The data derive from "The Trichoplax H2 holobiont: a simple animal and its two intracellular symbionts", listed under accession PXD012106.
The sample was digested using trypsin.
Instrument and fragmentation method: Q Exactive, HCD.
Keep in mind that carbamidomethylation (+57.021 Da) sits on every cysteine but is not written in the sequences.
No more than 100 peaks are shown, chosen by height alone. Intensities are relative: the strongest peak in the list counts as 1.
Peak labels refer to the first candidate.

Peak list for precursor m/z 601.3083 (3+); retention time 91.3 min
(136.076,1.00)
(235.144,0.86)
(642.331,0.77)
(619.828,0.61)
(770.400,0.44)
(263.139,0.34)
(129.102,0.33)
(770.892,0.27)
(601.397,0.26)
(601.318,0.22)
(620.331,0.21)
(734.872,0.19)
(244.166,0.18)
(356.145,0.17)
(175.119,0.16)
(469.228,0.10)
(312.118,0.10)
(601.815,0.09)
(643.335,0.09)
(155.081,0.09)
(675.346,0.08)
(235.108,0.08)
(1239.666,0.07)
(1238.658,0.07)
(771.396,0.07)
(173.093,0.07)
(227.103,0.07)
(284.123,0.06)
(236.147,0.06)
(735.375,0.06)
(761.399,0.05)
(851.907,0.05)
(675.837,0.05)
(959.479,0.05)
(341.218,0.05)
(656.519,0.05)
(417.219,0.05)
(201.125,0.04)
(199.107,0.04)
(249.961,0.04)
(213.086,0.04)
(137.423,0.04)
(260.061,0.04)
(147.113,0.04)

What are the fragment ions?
[(136.076, "immonium Y"), (235.144, "a2+"), (642.331, "y5+"), (619.828, "y10++"), (263.139, "b2+"), (620.331, "y10++ isotope"), (734.872, "y12++"), (356.145, "int. EPE"), (175.119, "y1+"), (469.228, "int. PEEL"), (643.335, "y5+ isotope"), (155.081, "int. AT-H2O"), (675.346, "y11-H2O++"), (235.108, "int. YA"), (1239.666, "y10+ isotope"), (1238.658, "y10+"), (173.093, "int. AT"), (227.103, "int. EP"), (236.147, "a2+ isotope"), (735.375, "y12++ isotope"), (675.837, "y11-NH3++"), (417.219, "y3+"), (199.107, "int. EP-CO")]

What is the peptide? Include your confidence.
VYATEPEELKPQQNR (confidence 99%)